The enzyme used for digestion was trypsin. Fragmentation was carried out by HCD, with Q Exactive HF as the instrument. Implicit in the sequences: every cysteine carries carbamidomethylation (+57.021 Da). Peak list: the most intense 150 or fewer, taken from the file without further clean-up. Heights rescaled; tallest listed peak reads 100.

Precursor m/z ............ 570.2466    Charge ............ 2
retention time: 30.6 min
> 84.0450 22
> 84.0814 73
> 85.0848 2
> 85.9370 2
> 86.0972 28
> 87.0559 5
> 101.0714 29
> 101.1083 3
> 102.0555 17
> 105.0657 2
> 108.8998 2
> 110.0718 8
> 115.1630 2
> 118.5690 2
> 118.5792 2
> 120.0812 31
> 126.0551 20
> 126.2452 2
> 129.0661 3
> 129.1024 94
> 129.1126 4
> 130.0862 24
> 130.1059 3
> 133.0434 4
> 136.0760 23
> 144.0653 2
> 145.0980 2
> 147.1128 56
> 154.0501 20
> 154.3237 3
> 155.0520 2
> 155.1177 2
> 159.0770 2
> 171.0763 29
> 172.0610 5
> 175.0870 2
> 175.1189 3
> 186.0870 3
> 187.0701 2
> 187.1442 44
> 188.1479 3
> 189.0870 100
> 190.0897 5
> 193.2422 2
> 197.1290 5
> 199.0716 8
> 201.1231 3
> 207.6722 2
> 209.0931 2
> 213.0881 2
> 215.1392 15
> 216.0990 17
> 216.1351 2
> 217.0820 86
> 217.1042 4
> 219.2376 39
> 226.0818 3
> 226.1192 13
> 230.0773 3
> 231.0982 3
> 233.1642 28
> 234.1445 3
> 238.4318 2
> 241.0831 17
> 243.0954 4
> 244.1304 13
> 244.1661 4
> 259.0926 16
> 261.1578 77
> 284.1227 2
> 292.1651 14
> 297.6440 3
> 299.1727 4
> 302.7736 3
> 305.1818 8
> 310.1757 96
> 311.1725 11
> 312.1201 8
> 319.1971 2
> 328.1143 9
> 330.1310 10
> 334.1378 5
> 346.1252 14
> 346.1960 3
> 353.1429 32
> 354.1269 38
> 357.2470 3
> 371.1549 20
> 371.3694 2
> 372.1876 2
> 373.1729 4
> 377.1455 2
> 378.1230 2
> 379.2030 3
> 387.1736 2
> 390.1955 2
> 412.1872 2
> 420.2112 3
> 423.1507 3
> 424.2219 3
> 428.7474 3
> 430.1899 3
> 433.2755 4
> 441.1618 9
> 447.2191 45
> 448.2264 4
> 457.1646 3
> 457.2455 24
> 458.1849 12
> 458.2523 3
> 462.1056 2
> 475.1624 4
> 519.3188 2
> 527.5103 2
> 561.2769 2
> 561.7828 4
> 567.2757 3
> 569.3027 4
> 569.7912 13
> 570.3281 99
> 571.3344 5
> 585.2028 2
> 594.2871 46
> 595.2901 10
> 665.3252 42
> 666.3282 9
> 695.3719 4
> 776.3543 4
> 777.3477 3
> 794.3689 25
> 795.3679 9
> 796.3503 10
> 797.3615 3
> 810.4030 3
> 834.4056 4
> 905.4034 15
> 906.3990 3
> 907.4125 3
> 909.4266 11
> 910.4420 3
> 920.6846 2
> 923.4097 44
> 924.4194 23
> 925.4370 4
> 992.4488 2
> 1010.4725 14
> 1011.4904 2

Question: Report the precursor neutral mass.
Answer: The neutral mass is 1138.479 Da, from (m/z − 1.00728) × 2.

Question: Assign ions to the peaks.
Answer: [(147.11, "y1"), (261.16, "y2"), (390.20, "y3"), (447.22, "y4"), (594.29, "y5"), (297.64, "y5²⁺"), (665.33, "y6"), (794.37, "y7"), (923.41, "y8"), (217.08, "b2"), (346.13, "b3"), (475.16, "b4"), (129.10, "y1-H2O"), (130.09, "y1-NH3"), (244.13, "y2-NH3"), (372.19, "y3-H2O"), (373.17, "y3-NH3"), (430.19, "y4-NH3"), (776.35, "y7-H2O"), (777.35, "y7-NH3"), (905.40, "y8-H2O"), (199.07, "b2-H2O"), (328.11, "b3-H2O"), (189.09, "a2"), (312.12, "int EEA-H2O"), (330.13, "int EEA"), (334.14, "int FGE"), (84.05, "immonium E-H2O"), (84.08, "immonium K-NH3"), (87.06, "immonium N"), (101.11, "immonium K"), (102.06, "immonium E"), (120.08, "immonium F"), (85.08, "immonium K-NH3 M+1"), (130.11, "y1-H2O M+1"), (190.09, "a2 M+1"), (448.23, "y4 M+1"), (595.29, "y5 M+1"), (666.33, "y6 M+1"), (795.37, "y7 M+1"), (906.40, "y8-H2O M+1"), (924.42, "y8 M+1")]

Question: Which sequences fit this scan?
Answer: SEEEAFGENK
Confidence: confident
Other candidates: none in contention

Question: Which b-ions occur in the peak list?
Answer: b2, b3 and b4.

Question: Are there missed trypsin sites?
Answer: None present.

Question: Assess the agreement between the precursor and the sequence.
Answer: We calculate m/z 570.2462, so the error is +0.7 ppm.

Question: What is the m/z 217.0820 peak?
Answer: The annotation at m/z 217.0820 is b2, which stands for the first 2 residues (SE), charge 1+.